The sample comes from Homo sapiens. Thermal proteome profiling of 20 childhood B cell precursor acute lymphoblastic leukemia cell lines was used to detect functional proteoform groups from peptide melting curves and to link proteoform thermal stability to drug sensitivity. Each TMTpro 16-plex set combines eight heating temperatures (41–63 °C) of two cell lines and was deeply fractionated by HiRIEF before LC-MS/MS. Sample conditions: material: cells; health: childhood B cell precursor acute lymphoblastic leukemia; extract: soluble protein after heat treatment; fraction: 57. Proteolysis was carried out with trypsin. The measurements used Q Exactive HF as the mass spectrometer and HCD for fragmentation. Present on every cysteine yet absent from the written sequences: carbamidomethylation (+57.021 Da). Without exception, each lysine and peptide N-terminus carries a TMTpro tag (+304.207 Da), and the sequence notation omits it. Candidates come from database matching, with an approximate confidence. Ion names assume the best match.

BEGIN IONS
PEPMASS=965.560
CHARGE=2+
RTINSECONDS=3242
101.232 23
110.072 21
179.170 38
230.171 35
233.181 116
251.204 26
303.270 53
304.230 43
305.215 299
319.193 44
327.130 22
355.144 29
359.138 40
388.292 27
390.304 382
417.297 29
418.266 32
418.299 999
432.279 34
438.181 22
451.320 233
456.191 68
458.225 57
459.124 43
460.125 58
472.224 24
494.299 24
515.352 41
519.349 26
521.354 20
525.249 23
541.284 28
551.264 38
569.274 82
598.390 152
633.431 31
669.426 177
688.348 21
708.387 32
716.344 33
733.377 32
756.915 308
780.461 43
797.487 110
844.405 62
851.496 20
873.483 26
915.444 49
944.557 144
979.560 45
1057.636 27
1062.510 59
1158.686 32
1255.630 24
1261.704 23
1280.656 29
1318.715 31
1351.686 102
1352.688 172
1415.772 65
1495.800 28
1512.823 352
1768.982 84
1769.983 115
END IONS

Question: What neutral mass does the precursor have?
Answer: Taking the proton mass 1.00728 off the m/z and then multiplying by 2 gives 1929.105 Da.

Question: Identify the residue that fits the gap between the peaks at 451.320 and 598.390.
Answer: The observed gap, 147.070, agrees with the residue mass of phenylalanine (F), 147.068.

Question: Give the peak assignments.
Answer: 451.320 y1 +K, 598.390 y2 +F, 669.426 y3 +A, 797.487 y4 +Q, 944.557 y5 +F, 1057.636 y6 +I, 1158.686 y7 +T, 1318.715 y8 +C, 1415.772 y9 +P, 708.387 y9^2, 1512.823 y10 +P, 756.915 y10^2, 418.299 b1 +L, 515.352 b2 +P, 873.483 b5 +PCT, 1261.704 b8 +IFQ, 780.461 y4-NH3, 1495.800 y10-NH3, 390.304 a1, 355.144 PPC internal, 359.138 PCT internal, 456.191 PPCT internal, 472.224 PCTI internal, 569.274 PPCTI internal, 716.344 PPCTIF internal, 305.215 cleaved tag

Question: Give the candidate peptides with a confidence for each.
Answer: LPPCTIFQAFK (very high)

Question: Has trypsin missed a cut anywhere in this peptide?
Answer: No site was missed.

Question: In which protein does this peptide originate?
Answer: Nitric oxide synthase 1 (NOS1, P29475), residues 1090 to 1100.